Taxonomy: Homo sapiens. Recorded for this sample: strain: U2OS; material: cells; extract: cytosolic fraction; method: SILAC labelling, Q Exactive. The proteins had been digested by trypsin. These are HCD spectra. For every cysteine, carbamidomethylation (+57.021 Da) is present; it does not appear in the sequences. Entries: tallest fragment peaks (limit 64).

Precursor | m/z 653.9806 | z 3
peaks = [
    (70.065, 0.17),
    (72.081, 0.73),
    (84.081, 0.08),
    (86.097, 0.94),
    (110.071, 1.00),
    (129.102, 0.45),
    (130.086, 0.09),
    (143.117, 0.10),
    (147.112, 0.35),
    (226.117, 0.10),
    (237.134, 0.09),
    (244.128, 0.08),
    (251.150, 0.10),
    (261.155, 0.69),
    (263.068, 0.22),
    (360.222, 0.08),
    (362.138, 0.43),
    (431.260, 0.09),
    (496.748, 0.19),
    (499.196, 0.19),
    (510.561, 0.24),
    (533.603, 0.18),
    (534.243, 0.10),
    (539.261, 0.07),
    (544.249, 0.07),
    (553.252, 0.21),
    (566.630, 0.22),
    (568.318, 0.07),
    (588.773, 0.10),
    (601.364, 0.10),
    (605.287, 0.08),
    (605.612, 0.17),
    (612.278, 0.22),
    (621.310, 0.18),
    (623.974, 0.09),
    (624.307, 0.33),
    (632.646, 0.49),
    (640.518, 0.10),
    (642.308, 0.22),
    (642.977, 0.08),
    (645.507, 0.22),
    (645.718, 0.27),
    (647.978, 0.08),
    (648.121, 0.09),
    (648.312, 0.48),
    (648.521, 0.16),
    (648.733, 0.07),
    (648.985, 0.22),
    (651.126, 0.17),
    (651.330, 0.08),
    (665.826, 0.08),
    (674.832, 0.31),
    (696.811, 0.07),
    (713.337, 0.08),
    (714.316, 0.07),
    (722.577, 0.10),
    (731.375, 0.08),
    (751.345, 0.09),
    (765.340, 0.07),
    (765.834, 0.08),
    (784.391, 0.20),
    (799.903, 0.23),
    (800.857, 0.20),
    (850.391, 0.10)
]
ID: M(ox)DVHITPGTHASEHAVNK (0.99)
Mods: oxidation on M1
Formula: C82H130N26O28S
Explained intensity: 75%
Observed mass: 1958.920 Da
Residues the ladder does not order: M1-D2, P7-T9, S12-E13
Ion assignments:
  70.065 Imm-P
  72.081 Imm-V
  84.081 Imm-K-17
  86.097 Imm-L/I
  110.071 Imm-H
  129.102 y1-18
  130.086 y1-17
  147.112 y1
  237.134 int(VH)
  244.128 y2-17
  251.150 int(HI)
  261.155 y2
  263.068 b2
  360.222 y3
  362.138 b3
  431.260 y4
  496.748 y9(2+)
  499.196 b4
  533.603 y15(3+)
  544.249 b10-18(2+)
  553.252 b10(2+)
  566.630 y16(3+)
  568.318 y5
  588.773 b11(2+)
  612.278 b5
  624.307 y12(2+)
  632.646 precursor-64(3+)
  647.978 precursor-18(3+)
  648.312 precursor-17(3+)
  665.826 y13-18(2+)
  674.832 y13(2+)
  696.811 b13(2+)
  731.375 y14(2+)
  765.340 b14(2+)
  784.391 y7
  799.903 y15(2+)
  800.857 b15(2+)
  850.391 b16(2+)